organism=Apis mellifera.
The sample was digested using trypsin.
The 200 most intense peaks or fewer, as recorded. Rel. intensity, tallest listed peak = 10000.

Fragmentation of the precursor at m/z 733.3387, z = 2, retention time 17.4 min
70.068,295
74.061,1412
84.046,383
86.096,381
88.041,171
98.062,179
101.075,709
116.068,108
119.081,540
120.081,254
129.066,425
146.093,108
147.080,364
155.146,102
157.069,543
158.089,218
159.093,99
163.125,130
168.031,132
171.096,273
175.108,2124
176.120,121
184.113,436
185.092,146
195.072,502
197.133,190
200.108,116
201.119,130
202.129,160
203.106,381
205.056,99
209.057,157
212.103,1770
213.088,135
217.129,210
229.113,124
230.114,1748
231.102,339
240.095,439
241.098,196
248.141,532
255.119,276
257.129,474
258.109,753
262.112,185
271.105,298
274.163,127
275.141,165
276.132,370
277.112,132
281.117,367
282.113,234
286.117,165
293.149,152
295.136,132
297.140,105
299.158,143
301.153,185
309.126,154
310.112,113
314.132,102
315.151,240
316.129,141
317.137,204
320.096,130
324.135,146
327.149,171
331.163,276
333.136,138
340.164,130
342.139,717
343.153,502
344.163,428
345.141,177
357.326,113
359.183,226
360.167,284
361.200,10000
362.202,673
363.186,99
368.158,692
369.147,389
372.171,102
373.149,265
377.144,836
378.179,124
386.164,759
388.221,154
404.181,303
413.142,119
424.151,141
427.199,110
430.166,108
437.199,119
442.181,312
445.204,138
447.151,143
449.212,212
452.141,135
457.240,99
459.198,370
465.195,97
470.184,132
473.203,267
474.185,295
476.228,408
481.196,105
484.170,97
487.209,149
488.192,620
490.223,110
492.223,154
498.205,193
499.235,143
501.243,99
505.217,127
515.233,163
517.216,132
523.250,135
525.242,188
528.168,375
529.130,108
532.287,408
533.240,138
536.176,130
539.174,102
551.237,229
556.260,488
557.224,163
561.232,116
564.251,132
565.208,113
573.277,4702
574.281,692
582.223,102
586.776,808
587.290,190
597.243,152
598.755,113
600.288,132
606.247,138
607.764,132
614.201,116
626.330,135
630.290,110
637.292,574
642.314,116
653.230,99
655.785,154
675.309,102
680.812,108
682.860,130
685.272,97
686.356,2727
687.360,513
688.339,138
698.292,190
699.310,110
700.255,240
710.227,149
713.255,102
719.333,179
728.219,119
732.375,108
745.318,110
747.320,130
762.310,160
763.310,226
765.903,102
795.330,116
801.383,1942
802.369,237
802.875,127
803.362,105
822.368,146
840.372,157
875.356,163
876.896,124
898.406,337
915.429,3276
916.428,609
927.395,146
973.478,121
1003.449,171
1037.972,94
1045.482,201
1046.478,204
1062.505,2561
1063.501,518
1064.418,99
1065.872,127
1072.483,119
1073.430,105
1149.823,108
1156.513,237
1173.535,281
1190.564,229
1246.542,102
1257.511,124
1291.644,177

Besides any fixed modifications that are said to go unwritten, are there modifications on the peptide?
No, none to report.

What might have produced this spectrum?
SSTQFNDLPDWR [99%]

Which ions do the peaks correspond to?
y2+ at 361.200; y3+ at 476.228; y4+ at 573.277; y5+ at 686.356; y6+ at 801.383; y7+ at 915.429; y8+ at 1062.505; y9+ at 1190.564; y10+ at 1291.644; b4+ at 404.181; b5+ at 551.237; y1-NH3+ at 158.089; y2-NH3+ at 344.163; y3-NH3+ at 459.198; y4-NH3+ at 556.260; y7-NH3+ at 898.406; y7-H2O++ at 449.212; y8-NH3+ at 1045.482; y8-NH3++ at 523.250; y9-NH3+ at 1173.535; y9-H2O++ at 586.776; y9-NH3++ at 587.290; y10-H2O++ at 637.292; y11-H2O++ at 680.812; b3-H2O+ at 258.109; b4-H2O+ at 386.164; b5-H2O+ at 533.240; b7-H2O+ at 762.310; b7-NH3+ at 763.310; a2+ at 147.080; internal PD-CO at 185.092; internal TQ-H2O at 212.103; internal PD at 213.088; internal TQ at 230.114; internal QF-CO at 248.141; internal QF at 276.132; internal FND at 377.144; immonium P at 70.068; immonium T at 74.061; immonium Q-NH3 at 84.046; immonium L/I at 86.096; immonium D at 88.041; immonium F at 120.081; y2+ 13C at 362.202; y4+ 13C at 574.281; y5+ 13C at 687.360; y7+ 13C at 916.428; y8-NH3+ 13C at 1046.478; y8+ 13C at 1063.501

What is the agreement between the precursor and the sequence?
We calculate m/z 733.3390, so the error is -0.3 ppm.

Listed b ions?
b4 and b5.